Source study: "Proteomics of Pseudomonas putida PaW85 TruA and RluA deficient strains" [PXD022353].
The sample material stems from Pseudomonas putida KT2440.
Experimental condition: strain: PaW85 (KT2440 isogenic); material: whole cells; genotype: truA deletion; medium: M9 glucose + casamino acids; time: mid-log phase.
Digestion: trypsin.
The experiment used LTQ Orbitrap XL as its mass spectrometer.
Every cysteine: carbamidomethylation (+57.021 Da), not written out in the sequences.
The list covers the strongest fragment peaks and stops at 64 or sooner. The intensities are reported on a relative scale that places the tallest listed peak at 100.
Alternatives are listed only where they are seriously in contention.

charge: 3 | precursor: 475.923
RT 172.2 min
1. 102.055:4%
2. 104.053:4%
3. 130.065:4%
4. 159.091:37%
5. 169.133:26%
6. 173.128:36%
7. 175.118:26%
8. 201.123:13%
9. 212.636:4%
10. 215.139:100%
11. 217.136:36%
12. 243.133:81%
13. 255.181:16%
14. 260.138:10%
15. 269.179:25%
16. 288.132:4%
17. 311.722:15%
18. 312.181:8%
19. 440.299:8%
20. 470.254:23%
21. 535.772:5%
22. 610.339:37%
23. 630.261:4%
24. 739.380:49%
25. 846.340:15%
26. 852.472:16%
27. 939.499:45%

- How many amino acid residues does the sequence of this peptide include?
  The peptide has 12 residues.

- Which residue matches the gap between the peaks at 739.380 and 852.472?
  Here the gap is 113.092, a match for leucine or isoleucine (L/I) with its residue mass of 113.084.

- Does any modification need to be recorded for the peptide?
  Modifications to report: none.

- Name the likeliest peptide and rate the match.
  1. LELMSIENALHR | 99%

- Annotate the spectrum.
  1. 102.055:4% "Imm-E"
2. 104.053:4% "Imm-M"
3. 130.065:4% "n/a"
4. 159.091:37% "n/a"
5. 169.133:26% "n/a"
6. 173.128:36% "int SI-CO"
7. 175.118:26% "y1"
8. 201.123:13% "int SI"
9. 212.636:4% "n/a"
10. 215.139:100% "a2"
11. 217.136:36% "n/a"
12. 243.133:81% "b2"
13. 255.181:16% "n/a"
14. 260.138:10% "n/a"
15. 269.179:25% "n/a"
16. 288.132:4% "n/a"
17. 311.722:15% "n/a"
18. 312.181:8% "y2"
19. 440.299:8% "n/a"
20. 470.254:23% "y8++"
21. 535.772:5% "y9++"
22. 610.339:37% "y5"
23. 630.261:4% "n/a"
24. 739.380:49% "y6"
25. 846.340:15% "n/a"
26. 852.472:16% "y7"
27. 939.499:45% "y8"